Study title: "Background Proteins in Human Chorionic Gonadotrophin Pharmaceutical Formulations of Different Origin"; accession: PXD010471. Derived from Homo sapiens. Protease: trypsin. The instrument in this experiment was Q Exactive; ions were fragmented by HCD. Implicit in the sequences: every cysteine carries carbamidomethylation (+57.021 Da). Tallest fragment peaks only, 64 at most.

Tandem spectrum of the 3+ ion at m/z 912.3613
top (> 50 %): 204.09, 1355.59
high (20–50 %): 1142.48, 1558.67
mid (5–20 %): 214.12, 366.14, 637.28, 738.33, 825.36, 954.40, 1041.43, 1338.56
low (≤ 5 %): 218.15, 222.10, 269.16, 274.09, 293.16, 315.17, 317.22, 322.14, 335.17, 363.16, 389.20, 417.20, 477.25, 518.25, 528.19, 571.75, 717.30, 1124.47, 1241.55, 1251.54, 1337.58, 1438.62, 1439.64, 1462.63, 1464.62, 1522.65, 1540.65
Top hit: N[Glycan:HexNAc2Hex6]VTSESTCCVAK at M+1
Probability correct: 90%
Alternatives: none
Chemical formula: C104H176N18O62S2; Calculated mass: 2733.0614 Da; Neutral mass: 2734.062 Da (M+1 peak)
Fragment matches:
218.15  y2 +AK
317.22  y3 +V
477.25  y4 +C
637.28  y5 +C
738.33  y6 +T
825.36  y7 +S
954.40  y8 +E
1041.43  y9 +S
1142.48  y10 +T
571.75  y10 2+
1241.55  y11 +V
214.12  b2 +NV
315.17  b3 +T
1124.47  y10-H2O
204.09  HexNAc oxonium
366.14  HexHexNAc oxonium
528.19  Hex2HexNAc oxonium
1355.59  Y0
1558.67  Y1
417.20  VTSE internal